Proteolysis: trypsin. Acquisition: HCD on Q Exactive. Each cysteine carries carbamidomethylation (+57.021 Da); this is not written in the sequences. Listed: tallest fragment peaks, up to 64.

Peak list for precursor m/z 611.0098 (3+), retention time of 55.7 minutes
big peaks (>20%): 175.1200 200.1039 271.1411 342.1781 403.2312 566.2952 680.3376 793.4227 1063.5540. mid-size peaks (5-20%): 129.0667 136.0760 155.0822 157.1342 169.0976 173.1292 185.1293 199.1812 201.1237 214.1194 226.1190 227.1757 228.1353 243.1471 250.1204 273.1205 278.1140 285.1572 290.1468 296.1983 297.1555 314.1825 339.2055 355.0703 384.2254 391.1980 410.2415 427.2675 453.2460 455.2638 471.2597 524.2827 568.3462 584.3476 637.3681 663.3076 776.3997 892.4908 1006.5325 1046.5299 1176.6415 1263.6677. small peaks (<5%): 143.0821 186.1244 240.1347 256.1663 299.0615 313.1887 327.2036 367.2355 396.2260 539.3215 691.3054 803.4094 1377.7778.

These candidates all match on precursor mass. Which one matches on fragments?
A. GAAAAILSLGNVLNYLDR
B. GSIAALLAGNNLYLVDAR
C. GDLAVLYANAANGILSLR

GAAAAILSLGNVLNYLDR, listed as A. Matched b and y fragment ions: 17 for A, 1 for B and 1 for C.

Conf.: near certain, 99%
Labelled peaks:
129.0667: b2
136.0760: imm Y
143.0821: internal AA
157.1342: internal AI-CO
173.1292: internal LS-CO
175.1200: y1
185.1293: internal AI
186.1244: internal NV-CO
199.1812: internal IL-CO
200.1039: b3
201.1237: internal LS
214.1194: internal NV
227.1757: internal IL
228.1353: internal LN
243.1471: a4
250.1204: internal NY-CO
256.1663: internal AAI
271.1411: b4
273.1205: y2-NH3
278.1140: internal NY
285.1572: internal LGN
290.1468: y2
314.1825: a5
327.2036: internal NVL
342.1781: b5
384.2254: internal LGNV
391.1980: internal LNY
403.2312: y3
427.2675: a6
455.2638: b6
566.2952: y4
568.3462: b7
637.3681: b8-H2O
663.3076: y5-NH3
680.3376: y5
776.3997: y6-NH3
793.4227: y6
892.4908: y7
1006.5325: y8
1046.5299: y9-NH3
1063.5540: y9
1176.6415: y10
1263.6677: y11